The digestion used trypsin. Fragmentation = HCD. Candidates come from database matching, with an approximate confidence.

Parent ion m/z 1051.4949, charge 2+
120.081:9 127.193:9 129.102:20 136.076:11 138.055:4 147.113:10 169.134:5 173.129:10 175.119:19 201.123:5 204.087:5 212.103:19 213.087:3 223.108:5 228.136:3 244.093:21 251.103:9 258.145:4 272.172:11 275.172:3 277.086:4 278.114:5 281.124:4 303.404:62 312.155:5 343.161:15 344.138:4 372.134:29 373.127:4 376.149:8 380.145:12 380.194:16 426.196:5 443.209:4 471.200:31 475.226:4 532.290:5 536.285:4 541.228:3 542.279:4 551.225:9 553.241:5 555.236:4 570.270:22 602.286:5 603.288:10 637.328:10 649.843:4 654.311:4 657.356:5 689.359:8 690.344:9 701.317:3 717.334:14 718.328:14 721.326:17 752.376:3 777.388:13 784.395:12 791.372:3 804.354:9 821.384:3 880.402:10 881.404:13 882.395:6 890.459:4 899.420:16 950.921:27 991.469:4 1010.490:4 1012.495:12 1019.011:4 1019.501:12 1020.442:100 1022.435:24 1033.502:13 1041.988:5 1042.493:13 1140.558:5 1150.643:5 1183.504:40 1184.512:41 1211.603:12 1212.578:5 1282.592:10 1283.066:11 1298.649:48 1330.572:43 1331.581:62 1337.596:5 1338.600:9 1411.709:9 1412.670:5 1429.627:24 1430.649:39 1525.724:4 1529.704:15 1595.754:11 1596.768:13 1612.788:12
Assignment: DQVM(+15.99)SNLSAQLDFTNFQK
Conf.: high
Chemical formula: C90H140N24O32S
Mass error: -1.6 ppm
Bonds covered: 14 of 17
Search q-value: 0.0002
Observed mass: 2100.975 Da
Fragment ions:
120.081	imm. F
129.102	y1-H2O
147.113	y1
244.093	b2
258.145	y2-NH3
275.172	y2
343.161	b3
426.196	b4-CH4SO
536.285	y4
637.328	y5
784.395	y6
804.354	b7
880.402	y15(2+)
881.404	y7-H2O
882.395	y7-NH3
899.420	y7
1012.495	y8
1019.501	prec-CH4SO(2+)
1042.493	prec-H2O(2+)
1140.558	y9
1211.603	y10
1298.649	y11
1411.709	y12
1595.754	y14-NH3
1596.768	y14-NH3+i
1612.788	y14
Looks chimeric with: SIPNC(+57.02)VVFYPSDAVSC(+57.02)ER (2+), giving y1 175.119, b2 201.123, y4 551.225, y6 721.326, y9 1020.442, y10 1183.504, y11 1330.572